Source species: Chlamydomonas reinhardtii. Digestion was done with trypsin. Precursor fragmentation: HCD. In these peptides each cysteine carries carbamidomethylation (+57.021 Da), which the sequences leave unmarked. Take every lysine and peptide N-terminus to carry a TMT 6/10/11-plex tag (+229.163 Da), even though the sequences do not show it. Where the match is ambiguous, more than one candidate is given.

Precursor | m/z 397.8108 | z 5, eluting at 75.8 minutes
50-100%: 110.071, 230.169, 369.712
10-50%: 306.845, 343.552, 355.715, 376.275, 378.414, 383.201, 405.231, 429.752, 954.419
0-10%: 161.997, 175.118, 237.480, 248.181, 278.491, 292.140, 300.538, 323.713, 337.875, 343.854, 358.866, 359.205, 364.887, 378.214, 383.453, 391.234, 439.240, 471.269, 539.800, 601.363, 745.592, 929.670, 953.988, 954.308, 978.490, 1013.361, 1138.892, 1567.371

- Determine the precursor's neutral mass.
  The expression (m/z − 1.00728) × 5 evaluates to 1984.018 Da.

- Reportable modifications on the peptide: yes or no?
  Yes, phosphorylation on T8.

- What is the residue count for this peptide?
  13 amino acid residues.

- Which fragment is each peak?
  110.071 = H immonium; 230.169 = whole tag; 323.713 = y3++; 369.712 = b5++; 376.275 = y1; 378.214 = precursor-H3PO4^5; 378.414 = precursor-H3PO4^5 M+1; 405.231 = b6++; 429.752 = y5++; 471.269 = y6-H3PO4++; 539.800 = y7-H3PO4++; 601.363 = b4

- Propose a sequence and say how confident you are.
  RGSAHAHT[Phospho]PDRNK, probability 99%

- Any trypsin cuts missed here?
  Missed cleavages: 2; C-terminal to R1 and R11.